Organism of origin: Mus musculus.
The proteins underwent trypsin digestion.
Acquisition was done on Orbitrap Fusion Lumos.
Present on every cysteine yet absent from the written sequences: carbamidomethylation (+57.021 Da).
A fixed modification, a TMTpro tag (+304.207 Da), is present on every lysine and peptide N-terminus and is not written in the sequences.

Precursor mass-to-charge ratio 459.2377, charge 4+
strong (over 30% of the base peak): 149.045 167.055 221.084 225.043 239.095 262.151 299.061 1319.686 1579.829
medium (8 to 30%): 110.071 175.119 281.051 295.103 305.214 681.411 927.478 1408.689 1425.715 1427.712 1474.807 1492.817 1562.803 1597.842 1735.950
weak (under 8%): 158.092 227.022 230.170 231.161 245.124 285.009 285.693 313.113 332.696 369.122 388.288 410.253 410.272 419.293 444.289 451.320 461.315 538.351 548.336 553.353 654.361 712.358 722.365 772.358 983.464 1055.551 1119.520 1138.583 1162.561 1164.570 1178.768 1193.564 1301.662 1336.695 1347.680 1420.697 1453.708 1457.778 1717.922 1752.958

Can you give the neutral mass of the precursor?
The value is 1832.922 Da, the product of (m/z − 1.00728) and 4.

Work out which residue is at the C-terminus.
Residue: arginine (R).

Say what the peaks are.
{"110.071": "imm. H", "158.092": "y1-NH3", "175.119": "y1", "231.161": "b1²⁺", "245.124": "y2-NH3", "262.151": "y2", "305.214": "cleaved tag", "461.315": "b1", "681.411": "b3-H3PO4", "927.478": "b5-H3PO4", "1055.551": "y6", "1138.583": "y7-H3PO4", "1474.807": "b7-H3PO4"}

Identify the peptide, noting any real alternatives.
* RHT[Phospho]MDKDSR, confident